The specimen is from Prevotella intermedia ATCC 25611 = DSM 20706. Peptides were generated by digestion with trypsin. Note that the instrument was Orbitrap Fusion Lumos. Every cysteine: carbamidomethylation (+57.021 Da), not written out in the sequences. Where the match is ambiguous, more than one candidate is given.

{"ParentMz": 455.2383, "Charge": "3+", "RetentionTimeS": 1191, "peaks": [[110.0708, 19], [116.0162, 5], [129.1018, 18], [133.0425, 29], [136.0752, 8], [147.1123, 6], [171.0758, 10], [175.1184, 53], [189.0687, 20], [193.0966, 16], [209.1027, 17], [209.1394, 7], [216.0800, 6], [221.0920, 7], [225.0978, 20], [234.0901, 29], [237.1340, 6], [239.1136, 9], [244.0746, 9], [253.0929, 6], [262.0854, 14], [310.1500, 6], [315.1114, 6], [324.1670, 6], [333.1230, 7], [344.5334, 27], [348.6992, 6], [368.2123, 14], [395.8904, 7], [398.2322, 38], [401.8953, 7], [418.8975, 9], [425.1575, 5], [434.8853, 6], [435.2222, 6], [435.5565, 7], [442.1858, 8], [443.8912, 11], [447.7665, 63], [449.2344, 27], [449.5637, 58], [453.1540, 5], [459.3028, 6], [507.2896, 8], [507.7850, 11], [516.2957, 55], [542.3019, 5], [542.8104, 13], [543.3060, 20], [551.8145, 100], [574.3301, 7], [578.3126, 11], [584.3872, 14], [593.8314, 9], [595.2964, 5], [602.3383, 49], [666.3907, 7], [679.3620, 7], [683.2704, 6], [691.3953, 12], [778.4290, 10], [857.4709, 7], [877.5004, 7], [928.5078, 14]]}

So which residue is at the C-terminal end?
R, arginine.

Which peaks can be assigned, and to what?
175.12 y1 +R, 348.70 y5 2+, 398.23 y6 2+ +V, 447.77 y7 2+ +V, 516.30 y8 2+ +H, 344.53 y8 3+, 551.81 y9 2+ +A, 368.21 y9 3+, 602.34 y10 2+ +T, 401.90 y10 3+, 262.09 b2 +CT, 333.12 b3 +A, 595.30 b10 2+, 542.30 y4-NH3, 679.36 y5-NH3, 778.43 y6-NH3, 877.50 y7-NH3, 507.29 y8-H2O 2+, 507.79 y8-NH3 2+, 542.81 y9-H2O 2+, 543.31 y9-NH3 2+, 244.07 b2-H2O, 315.11 b3-H2O, 133.04 a1, 234.09 a2, 449.23 prec-H2O 3+, 449.56 prec-NH3 3+, 209.10 int AH, 209.14 int HV-CO, 237.13 int HV, 310.15 int TAH, 110.07 imm H

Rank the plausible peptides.
CTAHVVHRLDR
ID confidence: 99%
Could also be: n/a